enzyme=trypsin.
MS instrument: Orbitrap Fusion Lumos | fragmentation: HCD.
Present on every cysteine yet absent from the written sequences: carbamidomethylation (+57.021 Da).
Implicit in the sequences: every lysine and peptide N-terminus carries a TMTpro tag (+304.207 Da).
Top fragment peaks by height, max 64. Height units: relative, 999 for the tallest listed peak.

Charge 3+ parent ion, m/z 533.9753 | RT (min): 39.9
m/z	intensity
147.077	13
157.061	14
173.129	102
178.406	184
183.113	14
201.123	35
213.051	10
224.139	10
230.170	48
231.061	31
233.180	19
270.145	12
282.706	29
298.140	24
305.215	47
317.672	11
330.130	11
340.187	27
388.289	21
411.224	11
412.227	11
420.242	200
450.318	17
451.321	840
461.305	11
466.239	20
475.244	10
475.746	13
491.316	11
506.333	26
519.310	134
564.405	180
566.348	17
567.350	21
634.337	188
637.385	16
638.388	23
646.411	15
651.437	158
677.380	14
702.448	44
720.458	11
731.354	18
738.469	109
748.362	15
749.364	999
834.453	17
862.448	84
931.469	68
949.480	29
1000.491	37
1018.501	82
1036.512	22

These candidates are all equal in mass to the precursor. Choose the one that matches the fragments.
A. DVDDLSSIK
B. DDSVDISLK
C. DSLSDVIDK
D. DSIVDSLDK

A fits best.

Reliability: 99%
Ions assigned:
* 749.36 = b4+
* 451.32 = y1+
* 420.24 = b1+
* 634.34 = b3+
* 564.41 = y2+
* 651.44 = y3+
* 519.31 = b2+
* 738.47 = y4+
* 173.13 = LS-CO internal
* 862.45 = b5+
* 1018.50 = b7-H2O+
* 931.47 = b6-H2O+
* 305.22 = intact tag
* 201.12 = LS internal
* 231.06 = DD internal
* 282.71 = y2++
* 949.48 = b6+
* 1036.51 = b7+
* 731.35 = b4-H2O+
* 834.45 = a5+
* 183.11 = LS-H2O internal
* 720.46 = y4-H2O+
* 491.32 = a2+
* 330.13 = VDD internal